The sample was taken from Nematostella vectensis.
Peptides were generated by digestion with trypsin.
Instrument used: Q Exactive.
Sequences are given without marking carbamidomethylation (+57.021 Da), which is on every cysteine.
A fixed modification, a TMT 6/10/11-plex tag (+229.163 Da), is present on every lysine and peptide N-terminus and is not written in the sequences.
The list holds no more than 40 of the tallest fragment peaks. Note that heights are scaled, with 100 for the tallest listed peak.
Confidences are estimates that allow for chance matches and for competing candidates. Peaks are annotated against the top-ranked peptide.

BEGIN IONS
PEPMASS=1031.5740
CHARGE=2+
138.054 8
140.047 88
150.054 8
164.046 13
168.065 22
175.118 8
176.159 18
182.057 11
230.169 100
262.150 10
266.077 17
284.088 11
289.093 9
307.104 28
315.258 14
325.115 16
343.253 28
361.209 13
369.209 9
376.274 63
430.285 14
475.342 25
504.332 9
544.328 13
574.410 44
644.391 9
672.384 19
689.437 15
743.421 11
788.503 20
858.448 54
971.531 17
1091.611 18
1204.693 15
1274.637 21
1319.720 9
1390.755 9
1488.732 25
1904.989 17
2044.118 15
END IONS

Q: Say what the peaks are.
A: 230.169 is cleaved tag | 315.258 is a1 | 343.253 is b1 | 376.274 is y1 | 430.285 is b2 | 475.342 is y2 | 544.328 is b3 | 574.410 is y3 | 644.391 is a4 | 672.384 is b4 | 689.437 is y4 | 743.421 is b5 | 788.503 is y5 | 858.448 is b6 | 971.531 is b7 | 1091.611 is y8 | 1204.693 is y9 | 1274.637 is b10 | 1319.720 is y10 | 1390.755 is y11 | 1488.732 is b12

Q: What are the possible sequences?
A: LSNQADISTDVDVVK - near certain, 99%

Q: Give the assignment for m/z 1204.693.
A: m/z: 1204.693 | Ion: y9 | Description: the last 9 residues (ISTDVDVVK), charge 1+

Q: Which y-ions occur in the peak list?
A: y1, y2, y3, y4, y5, y8, y9, y10 and y11.